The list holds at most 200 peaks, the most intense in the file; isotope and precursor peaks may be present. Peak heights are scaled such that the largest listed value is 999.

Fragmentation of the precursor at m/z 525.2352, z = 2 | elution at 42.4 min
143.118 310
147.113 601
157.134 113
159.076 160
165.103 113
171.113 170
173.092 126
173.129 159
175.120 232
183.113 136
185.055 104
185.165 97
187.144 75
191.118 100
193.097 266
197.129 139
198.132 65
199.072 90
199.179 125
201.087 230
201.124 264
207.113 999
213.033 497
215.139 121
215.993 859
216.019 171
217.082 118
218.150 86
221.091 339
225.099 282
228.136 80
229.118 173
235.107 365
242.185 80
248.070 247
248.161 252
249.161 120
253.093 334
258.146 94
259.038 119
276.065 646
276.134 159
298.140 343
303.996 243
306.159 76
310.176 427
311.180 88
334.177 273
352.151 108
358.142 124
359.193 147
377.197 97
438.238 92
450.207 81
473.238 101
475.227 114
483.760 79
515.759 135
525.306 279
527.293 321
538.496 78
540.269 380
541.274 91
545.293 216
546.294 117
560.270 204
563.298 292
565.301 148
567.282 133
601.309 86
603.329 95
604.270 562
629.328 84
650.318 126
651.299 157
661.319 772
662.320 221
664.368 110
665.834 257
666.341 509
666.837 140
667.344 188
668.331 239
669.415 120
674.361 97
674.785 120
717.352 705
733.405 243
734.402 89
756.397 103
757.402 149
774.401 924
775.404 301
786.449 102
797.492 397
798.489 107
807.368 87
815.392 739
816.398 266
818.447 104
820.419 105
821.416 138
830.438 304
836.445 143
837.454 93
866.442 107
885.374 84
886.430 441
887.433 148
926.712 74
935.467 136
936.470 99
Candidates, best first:
* DC(+57.02)LTSYYK [confident]
Formula: C46H68N10O16S
Bonds covered: 6 of 7
Source protein: COX assembly mitochondrial protein homolog (CMC1, Q3SZM6)
Position in protein: 62-69
Species: Bos taurus
Identified fragments:
mz,ion
147.113,y1
248.070,a2
276.065,b2
310.176,y2
311.180,y2 iso1
473.238,y3
560.270,y4
661.319,y5
662.320,y5 iso1
756.397,y6-H2O
774.401,y6
775.404,y6 iso1

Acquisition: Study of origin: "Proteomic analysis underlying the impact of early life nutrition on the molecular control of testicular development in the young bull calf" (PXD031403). This one is from Bos taurus. Recorded for this sample: material: testes parenchyma. The protein sample was treated with trypsin for digestion. Instrument and fragmentation method: Q Exactive, HCD.